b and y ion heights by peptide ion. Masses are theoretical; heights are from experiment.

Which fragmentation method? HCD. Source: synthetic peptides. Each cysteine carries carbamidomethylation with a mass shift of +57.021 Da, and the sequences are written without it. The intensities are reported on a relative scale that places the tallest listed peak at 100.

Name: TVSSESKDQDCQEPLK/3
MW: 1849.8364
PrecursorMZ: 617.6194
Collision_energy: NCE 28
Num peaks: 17
147.113 4 y1
201.123 25 b2
260.197 1 y2
288.155 3 b3
357.250 7 y3
375.187 1 b4
486.292 1 y4
630.798 1 y10^2+
674.314 8 y11^2+
738.835 4 y12^2+
774.381 4 y6
782.351 10 y13^2+
825.867 100 y14^2+
875.402 2 y15^2+
1017.467 1 y8
1132.494 3 y9
1260.589 1 y10

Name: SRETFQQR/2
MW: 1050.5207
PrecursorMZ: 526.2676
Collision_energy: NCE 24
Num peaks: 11
175.119 71 y1
244.140 26 b2
303.178 12 y2
373.183 13 b3
431.236 13 y3
578.305 27 y4
621.299 29 b5
679.352 56 y5
749.358 47 b6
808.395 100 y6
877.416 66 b7

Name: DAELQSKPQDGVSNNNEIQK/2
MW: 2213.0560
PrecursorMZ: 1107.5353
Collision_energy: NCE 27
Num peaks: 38
147.113 4 y1
187.071 6 b2
275.171 19 y2
316.114 39 b3
388.255 12 y3
429.198 32 b4
517.298 5 y4
557.257 24 b5
631.341 3 y5
644.289 25 b6
721.847 3 y13^2+
745.384 7 y6
772.384 13 b7
785.895 7 y14^2+
829.411 8 y15^2+
859.427 4 y7
893.440 7 y16^2+
913.911 6 b17^2+
946.459 21 y8
949.982 23 y17^2+
997.495 5 b9
1014.503 5 y18^2+
1034.483 4 b19^2+
1050.022 20 y19^2+
1102.549 53 y10
1112.522 47 b10
1169.543 5 b11
1217.576 7 y11
1268.612 14 b12
1345.634 3 y12
1355.644 4 b13
1442.687 100 y13
1469.687 3 b14
1570.782 8 y14
1583.730 2 b15
1657.814 10 y15
1826.815 6 b17
1939.899 8 b18

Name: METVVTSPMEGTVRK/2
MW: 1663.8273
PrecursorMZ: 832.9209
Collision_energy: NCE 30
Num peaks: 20
147.113 3 y1
261.090 25 b2
362.138 34 b3
461.206 25 b4
502.763 2 y9^2+
553.287 2 y10^2+
560.275 7 b5
560.352 10 y5
602.821 10 y11^2+
652.356 8 y12^2+
661.323 6 b6
689.394 2 y6
702.879 18 y13^2+
767.401 3 y14^2+
917.487 65 y8
1004.519 48 y9
1105.567 100 y10
1204.635 60 y11
1303.704 9 y12
1404.752 8 y13

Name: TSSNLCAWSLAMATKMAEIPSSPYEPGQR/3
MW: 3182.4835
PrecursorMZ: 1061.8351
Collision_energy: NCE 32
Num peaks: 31
175.119 9 y1
189.087 9 b2
390.162 11 b4
423.709 3 y7^2+
457.252 43 y4
467.225 8 y8^2+
503.246 17 b5
559.267 11 y10^2+
586.294 5 y5
734.314 4 b7
749.358 3 y6
845.417 4 y15^2+
846.410 22 y7
920.393 4 b8
931.459 2 y17^2+
933.442 6 y8
1020.474 11 y9
1117.527 100 y10
1120.509 3 b10
1132.556 7 y21^2+
1191.546 3 b11
1225.596 5 y22^2+
1230.611 12 y11
1261.114 5 y23^2+
1341.130 7 y24^2+
1359.654 9 y12
1430.691 10 y13
1454.693 3 y26^2+
1561.732 6 y14
1689.827 2 y15
1790.874 2 y16

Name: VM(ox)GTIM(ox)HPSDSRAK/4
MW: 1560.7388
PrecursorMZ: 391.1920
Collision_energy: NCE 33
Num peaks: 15
147.113 21 y1
231.145 64 y4^2+
247.111 6 b2
332.175 3 y6^2+
380.701 66 y7^2+
386.529 3 y10^3+
449.230 26 y8^2+
461.283 44 y4
522.748 19 y9^2+
576.310 15 y5
579.290 13 y10^2+
658.325 6 y12^2+
663.342 47 y6
760.395 100 y7
897.454 10 y8

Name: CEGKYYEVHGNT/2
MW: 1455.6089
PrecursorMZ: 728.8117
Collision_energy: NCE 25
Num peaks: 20
234.108 4 y2
290.081 49 b2
291.130 3 y3
347.102 17 b3
428.189 61 y4
475.197 22 b4
527.257 30 y5
583.750 80 b9^2+
612.261 42 b10^2+
638.260 20 b5
648.796 10 y11^2+
656.300 21 y6
669.283 100 b11^2+
801.324 15 b6
819.363 28 y7
930.366 24 b7
982.427 49 y8
1029.435 46 b8
1166.494 12 b9
1167.543 40 y10

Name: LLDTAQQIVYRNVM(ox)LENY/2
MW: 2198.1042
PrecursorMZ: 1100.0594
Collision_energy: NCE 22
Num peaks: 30
182.081 20 y1
296.124 57 y2
342.202 24 b3
425.167 31 y3
443.250 17 b4
514.287 29 b5
538.251 43 y4
642.346 22 b6
685.286 32 y5
757.920 17 b13^2+
770.404 55 b7
831.438 92 b14^2+
883.488 67 b8
887.980 40 b15^2+
952.501 57 b16^2+
982.557 32 b9
1009.522 37 b17^2+
1054.499 83 y8
1145.620 15 b10
1217.562 76 y9
1301.721 36 b11
1316.630 77 y10
1415.764 15 b12
1429.714 49 y11
1514.833 100 b13
1557.773 28 y12
1661.868 40 b14
1685.832 20 y13
1774.952 14 b15
1903.995 21 b16

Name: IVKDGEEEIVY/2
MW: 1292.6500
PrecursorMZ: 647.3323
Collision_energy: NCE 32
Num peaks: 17
182.081 51 y1
213.160 11 b2
281.150 32 y2
341.255 2 b3
386.198 3 b7^2+
450.719 14 b8^2+
456.282 7 b4
507.261 3 b9^2+
513.303 2 b5
590.790 5 y10^2+
642.346 6 b6
771.388 9 b7
900.431 100 b8
1013.515 42 b9
1081.505 4 y9
1112.583 4 b10
1180.573 1 y10

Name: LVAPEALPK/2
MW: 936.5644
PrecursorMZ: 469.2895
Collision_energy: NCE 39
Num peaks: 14
147.113 22 y1
213.160 84 b2
244.166 100 y2
284.197 4 b3
327.695 45 y6^2+
357.250 15 y3
363.213 2 y7^2+
428.287 16 y4
510.292 2 b5
557.329 10 y5
581.329 3 b6
654.382 30 y6
725.419 29 y7
824.488 5 y8